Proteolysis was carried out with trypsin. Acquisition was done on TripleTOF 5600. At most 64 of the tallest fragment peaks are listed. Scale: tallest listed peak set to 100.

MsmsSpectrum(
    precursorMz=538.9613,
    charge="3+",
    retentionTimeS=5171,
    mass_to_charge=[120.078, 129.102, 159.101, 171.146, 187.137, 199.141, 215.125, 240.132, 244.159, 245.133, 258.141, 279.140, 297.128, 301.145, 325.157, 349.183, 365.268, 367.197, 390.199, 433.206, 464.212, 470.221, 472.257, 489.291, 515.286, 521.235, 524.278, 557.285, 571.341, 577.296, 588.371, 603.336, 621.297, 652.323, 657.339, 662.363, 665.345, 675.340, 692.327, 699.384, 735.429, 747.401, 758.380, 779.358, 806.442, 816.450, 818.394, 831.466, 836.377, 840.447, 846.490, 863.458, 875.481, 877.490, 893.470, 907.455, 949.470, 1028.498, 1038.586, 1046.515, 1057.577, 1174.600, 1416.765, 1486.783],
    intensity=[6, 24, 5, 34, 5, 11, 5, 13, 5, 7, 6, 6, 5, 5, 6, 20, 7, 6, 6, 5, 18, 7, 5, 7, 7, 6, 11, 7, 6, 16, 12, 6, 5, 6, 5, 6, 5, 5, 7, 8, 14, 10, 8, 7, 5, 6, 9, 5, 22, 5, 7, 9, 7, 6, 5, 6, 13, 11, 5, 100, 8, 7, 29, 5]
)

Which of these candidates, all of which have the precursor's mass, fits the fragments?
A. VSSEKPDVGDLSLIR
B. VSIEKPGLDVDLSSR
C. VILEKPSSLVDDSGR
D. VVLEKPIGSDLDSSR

Best fit: D
The number of matched b and y ions is 0 for A, 3 for B, 0 for C and 12 for D.

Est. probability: 99%
Ions assigned:
171.146 → a(2)
199.141 → b(2)
349.183 → y(3)
464.212 → y(4)
577.296 → y(5)
652.323 → y(12)++
692.327 → y(6)
779.358 → y(7)
836.377 → y(8)
949.470 → y(9)
1028.498 → y(10)-H2O
1038.586 → b(10)
1046.515 → y(10)
1174.600 → y(11)